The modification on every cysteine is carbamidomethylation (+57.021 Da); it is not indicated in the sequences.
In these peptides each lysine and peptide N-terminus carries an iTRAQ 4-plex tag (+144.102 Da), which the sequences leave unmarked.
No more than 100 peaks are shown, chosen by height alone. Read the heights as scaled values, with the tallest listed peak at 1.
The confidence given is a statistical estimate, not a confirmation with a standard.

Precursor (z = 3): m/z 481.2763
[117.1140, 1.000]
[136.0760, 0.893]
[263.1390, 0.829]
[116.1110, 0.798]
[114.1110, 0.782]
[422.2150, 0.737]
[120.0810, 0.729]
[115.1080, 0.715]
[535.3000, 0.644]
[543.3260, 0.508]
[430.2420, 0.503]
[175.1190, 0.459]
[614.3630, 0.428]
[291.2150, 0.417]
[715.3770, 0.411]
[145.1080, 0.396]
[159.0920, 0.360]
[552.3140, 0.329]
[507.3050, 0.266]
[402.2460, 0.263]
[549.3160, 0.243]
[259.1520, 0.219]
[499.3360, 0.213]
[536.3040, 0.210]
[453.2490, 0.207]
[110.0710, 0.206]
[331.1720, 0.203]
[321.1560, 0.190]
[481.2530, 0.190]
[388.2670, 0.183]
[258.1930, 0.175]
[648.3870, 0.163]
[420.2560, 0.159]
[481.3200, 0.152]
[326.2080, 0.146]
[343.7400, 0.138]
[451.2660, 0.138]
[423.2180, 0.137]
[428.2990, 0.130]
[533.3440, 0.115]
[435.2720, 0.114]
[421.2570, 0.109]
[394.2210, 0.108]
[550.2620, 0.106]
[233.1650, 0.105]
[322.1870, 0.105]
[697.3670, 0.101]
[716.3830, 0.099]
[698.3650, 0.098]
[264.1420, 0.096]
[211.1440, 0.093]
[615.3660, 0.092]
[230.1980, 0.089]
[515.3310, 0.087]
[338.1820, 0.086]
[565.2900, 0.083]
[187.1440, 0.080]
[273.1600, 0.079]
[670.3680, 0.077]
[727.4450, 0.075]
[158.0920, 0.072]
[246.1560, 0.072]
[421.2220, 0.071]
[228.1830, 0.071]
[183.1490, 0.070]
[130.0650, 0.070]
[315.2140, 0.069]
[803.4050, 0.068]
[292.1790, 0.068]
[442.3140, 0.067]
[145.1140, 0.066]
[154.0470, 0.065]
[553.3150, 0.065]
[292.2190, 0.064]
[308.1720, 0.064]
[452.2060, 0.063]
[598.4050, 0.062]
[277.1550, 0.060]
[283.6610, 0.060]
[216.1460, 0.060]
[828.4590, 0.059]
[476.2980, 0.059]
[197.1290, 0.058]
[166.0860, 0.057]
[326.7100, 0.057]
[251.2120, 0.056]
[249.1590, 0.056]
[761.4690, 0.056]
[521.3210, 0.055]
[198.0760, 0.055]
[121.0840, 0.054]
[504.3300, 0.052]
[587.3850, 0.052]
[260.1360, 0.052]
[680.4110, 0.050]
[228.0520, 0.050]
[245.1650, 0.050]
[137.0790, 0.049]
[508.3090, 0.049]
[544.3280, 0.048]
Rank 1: N(deam)AVLAIYTIYR
Assignment confidence: high
PTMs: deamidation on N1; Elemental formula: C65[13C]3H108N15[15N]O18; Precursor error: -1.9 ppm; Bonds covered: 10 of 10; Species: Mus musculus; Measured neutral mass: 1440.807 Da; Stretches of unproven order: none
Assignments: 114.1110 reporter ion, 115.1080 reporter ion, 116.1110 reporter ion, 117.1140 reporter ion, 136.0760 Y immonium, 137.0790 Y immonium isotope, 145.1080 whole tag, 158.0920 y1-NH3, 175.1190 y1, 260.1360 b1, 321.1560 y2-NH3, 331.1720 b2, 338.1820 y2, 402.2460 a3, 430.2420 b3, 451.2660 y3, 515.3310 a4, 543.3260 b4, 544.3280 b4 isotope, 552.3140 y4, 553.3150 y4 isotope, 614.3630 b5, 615.3660 b5 isotope, 697.3670 y5-H2O, 715.3770 y5, 716.3830 y5 isotope, 727.4450 b6, 828.4590 y6

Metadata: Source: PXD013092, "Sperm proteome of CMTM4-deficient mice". Sample organism: Mus musculus. The sample: material: sperm; itraq mix: Cmtm4 knockout and wild type. Proteins were cut into peptides with trypsin. MS/MS acquired on Q Exactive.